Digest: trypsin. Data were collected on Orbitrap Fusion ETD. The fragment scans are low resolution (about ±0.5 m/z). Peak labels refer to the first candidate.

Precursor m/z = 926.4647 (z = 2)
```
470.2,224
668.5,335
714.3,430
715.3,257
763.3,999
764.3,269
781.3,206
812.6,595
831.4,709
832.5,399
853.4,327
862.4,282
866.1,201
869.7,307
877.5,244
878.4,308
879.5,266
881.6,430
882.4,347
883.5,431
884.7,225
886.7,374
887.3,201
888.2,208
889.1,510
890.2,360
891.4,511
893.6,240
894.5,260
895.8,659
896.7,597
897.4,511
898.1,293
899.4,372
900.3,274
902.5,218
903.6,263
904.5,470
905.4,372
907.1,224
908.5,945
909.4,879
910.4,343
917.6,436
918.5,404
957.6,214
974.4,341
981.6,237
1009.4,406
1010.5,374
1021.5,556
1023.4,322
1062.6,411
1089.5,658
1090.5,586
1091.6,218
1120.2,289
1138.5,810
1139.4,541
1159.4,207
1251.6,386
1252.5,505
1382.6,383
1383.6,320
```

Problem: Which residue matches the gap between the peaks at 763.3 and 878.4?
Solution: The two peaks differ by 115.1; this matches aspartate (D), residue mass 115.0.

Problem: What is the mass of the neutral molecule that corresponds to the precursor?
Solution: 1850.915 Da. Working: subtract the proton mass 1.00728 from the m/z, then multiply by 2.

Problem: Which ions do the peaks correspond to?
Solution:
b(4)+ 470.2
b(6)+ 714.3
b(6)+ iso1 715.3
y(7)+ 763.3
y(7)+ iso1 764.3
y(14)++ 812.6
y(8)+ 878.4
prec-H2O++ 917.6
b(8)+ 974.4
y(9)+ 1009.4
b(9)+ 1089.5
y(10)+ 1138.5
y(10)+ iso1 1139.4
y(11)+ 1251.6
y(12)+ 1382.6
y(12)+ iso1 1383.6

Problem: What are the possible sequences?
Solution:
  IDKLMIEMDGTENKSK	99%